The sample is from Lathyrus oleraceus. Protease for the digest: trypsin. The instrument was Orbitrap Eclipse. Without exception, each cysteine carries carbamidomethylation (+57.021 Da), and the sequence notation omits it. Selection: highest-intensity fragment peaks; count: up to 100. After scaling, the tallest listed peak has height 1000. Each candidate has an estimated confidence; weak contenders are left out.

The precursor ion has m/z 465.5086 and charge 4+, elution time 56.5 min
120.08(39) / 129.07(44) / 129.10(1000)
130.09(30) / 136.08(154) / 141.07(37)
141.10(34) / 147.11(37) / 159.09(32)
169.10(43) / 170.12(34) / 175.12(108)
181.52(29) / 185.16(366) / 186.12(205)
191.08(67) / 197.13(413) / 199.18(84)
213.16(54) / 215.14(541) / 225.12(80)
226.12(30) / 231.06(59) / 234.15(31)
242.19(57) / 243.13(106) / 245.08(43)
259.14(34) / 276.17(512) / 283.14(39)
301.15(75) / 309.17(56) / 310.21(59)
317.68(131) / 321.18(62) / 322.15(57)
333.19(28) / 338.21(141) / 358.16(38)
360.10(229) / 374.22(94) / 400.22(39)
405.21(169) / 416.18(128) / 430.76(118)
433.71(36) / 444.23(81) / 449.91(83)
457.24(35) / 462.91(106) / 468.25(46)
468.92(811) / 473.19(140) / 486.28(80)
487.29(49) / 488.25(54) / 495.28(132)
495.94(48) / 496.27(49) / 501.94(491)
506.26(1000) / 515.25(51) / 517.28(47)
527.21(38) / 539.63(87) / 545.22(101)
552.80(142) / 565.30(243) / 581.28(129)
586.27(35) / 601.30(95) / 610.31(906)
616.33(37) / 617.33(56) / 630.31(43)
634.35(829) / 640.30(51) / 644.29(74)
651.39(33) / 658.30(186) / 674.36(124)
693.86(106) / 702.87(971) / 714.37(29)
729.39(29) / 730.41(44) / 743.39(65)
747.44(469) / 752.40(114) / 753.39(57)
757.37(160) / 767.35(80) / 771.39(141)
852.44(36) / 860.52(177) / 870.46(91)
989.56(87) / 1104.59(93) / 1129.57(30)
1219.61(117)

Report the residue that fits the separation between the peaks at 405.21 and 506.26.
The two peaks differ by 101.05; this matches threonine (T), residue mass 101.05.

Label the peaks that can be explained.
- 175.12: y1
- 185.16: int(LV-CO)
- 186.12: int(GK)
- 213.16: int(LV)
- 215.14: a2
- 225.12: b2-H2O
- 231.06: int(DD)
- 242.19: int(LK)
- 243.13: b2
- 245.08: int(DE)
- 259.14: y2-NH3
- 276.17: y2
- 301.15: int(GKD)
- 309.17: y5-NH3^2
- 317.68: y5^2
- 338.21: b3-H2O
- 358.16: int(DEL)
- 360.10: int(DDE)
- 374.22: y6^2
- 400.22: int(VGKD)
- 405.21: y3
- 416.18: int(GKDD)
- 430.76: y7^2
- 449.91: y11^3
- 468.92: y12^3
- 473.19: int(DDEL)
- 486.28: y8-H2O^2
- 488.25: y4-H2O
- 495.28: y8^2
- 501.94: y13^3
- 506.26: y4
- 539.63: y14^3
- 552.80: y9^2
- 601.30: y10-H2O^2
- 610.31: y10^2
- 634.35: y5
- 674.36: y11^2
- 693.86: y12-H2O^2
- 702.87: y12^2
- 730.41: y6-NH3
- 743.39: y13-H2O^2
- 747.44: y6
- 752.40: y13^2
- 852.44: b8-H2O
- 860.52: y7
- 870.46: b8
- 989.56: y8
- 1104.59: y9
- 1219.61: y10

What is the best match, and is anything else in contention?
ELLVGKDDELLKTETR [secure, 99%]

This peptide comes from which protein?
NAD(P)-binding domain-containing protein (KIW84_034442, A0A9D4Y402, Pisum sativum), residues 262 to 277.

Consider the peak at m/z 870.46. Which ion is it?
The peak at m/z 870.46 is b8: the first 8 residues (ELLVGKDD), charge 1+.

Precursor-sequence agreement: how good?
The m/z should be 465.5085 in theory, so the error is +0.3 ppm.